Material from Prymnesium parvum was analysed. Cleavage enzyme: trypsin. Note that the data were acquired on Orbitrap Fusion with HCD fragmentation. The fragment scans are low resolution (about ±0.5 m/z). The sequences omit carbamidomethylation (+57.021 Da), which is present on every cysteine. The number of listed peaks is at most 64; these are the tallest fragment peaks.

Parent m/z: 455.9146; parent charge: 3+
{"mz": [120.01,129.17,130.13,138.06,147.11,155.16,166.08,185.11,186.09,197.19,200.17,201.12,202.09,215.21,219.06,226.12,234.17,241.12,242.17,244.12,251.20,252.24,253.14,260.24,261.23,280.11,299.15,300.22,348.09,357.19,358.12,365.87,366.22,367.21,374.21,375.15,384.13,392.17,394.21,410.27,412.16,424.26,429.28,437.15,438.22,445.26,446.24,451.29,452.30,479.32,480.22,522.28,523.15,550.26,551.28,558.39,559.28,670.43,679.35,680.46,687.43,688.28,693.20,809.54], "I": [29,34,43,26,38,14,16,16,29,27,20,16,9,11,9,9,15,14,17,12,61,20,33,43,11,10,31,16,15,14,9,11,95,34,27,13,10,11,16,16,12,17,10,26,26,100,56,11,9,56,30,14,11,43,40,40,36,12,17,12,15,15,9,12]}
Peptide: IHDLAEELANLK
Assignment confidence: high
Modified residues: none
Formula: C60H100N16O20
Error: -5.9 ppm
Cleavages seen: 10 of 11
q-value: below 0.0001
Source protein: V-type proton ATPase subunit a (AB1Y20_021583, A0AB34JLY0)
Position in protein: 96-107
Protein's organism: Prymnesium parvum
Precursor neutral mass: 1364.722 Da
Residues whose order the peaks leave open: I1-H2
Peak identities: {"147.11": "y1", "260.24": "y2", "374.21": "y3", "445.26": "y4", "558.39": "y5", "687.43": "y6", "251.20": "b2", "366.22": "b3", "479.32": "b4", "550.26": "b5", "679.35": "b6", "129.17": "y1-H2O", "242.17": "y2-H2O", "670.43": "y6-NH3", "451.29": "a4", "367.21": "b3 13C"}